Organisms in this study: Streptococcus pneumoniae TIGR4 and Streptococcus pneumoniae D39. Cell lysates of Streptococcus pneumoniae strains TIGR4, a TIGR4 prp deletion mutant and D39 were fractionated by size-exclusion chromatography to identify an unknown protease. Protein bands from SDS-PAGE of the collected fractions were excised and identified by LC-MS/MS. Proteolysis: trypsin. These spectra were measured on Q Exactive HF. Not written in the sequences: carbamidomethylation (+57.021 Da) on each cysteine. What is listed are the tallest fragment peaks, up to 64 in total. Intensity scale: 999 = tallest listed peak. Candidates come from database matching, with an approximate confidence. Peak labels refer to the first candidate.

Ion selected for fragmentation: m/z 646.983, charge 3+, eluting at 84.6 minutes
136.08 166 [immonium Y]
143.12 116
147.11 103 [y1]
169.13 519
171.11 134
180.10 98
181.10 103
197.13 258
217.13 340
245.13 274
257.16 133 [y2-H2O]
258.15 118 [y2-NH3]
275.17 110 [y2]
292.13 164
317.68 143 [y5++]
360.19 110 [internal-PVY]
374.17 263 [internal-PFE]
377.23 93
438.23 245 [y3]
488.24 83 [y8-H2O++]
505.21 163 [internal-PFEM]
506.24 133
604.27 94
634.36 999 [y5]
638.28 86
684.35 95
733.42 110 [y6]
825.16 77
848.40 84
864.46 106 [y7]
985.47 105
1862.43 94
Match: GDMGIEVPFEMVPVYQK [high, 90%]
Modifications: none
Formula: C88H135N19O26S2
Intensity explained: 50%
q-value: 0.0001
From protein: Pyruvate kinase (pyk, A0A0H2ZQE0)
Taxon: Streptococcus pneumoniae